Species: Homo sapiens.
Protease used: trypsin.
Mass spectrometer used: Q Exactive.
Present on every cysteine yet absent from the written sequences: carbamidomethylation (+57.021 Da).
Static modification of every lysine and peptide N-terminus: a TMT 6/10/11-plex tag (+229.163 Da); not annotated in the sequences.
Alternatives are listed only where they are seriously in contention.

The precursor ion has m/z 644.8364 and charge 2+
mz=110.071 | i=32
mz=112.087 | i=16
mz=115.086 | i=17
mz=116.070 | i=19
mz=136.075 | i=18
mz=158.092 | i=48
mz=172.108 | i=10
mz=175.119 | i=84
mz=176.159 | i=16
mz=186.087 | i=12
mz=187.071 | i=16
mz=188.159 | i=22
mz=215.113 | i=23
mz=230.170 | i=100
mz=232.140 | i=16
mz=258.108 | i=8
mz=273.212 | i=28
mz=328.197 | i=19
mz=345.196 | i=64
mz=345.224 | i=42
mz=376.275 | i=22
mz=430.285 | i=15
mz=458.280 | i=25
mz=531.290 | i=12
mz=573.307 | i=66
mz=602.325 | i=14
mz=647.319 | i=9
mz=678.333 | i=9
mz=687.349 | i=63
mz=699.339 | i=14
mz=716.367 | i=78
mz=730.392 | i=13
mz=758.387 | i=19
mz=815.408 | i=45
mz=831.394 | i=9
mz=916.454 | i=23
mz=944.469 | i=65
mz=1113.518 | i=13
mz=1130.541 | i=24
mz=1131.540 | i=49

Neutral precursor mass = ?
1287.658 Da = 2 × (m/z − 1.00728).

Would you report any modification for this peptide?
No, none.

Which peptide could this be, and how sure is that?
DLDNAGELGR
ID confidence: high, 99%

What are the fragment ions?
[(112.087, "imm(R-17)"), (158.092, "y1-17"), (175.119, "y1"), (186.087, "NA internal"), (187.071, "GE internal"), (215.113, "y2-17"), (230.170, "intact tag"), (232.140, "y2"), (258.108, "AGE internal"), (328.197, "y3-17"), (345.196, "b1"), (345.224, "y3"), (430.285, "a2"), (458.280, "b2"), (531.290, "y5"), (573.307, "b3"), (602.325, "y6"), (687.349, "b4"), (699.339, "y7-17"), (716.367, "y7"), (730.392, "a5"), (758.387, "b5"), (815.408, "b6"), (831.394, "y8")]

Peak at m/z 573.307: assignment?
For m/z 573.307, the assignment is b3: the first 3 residues (DLD), charge 1+.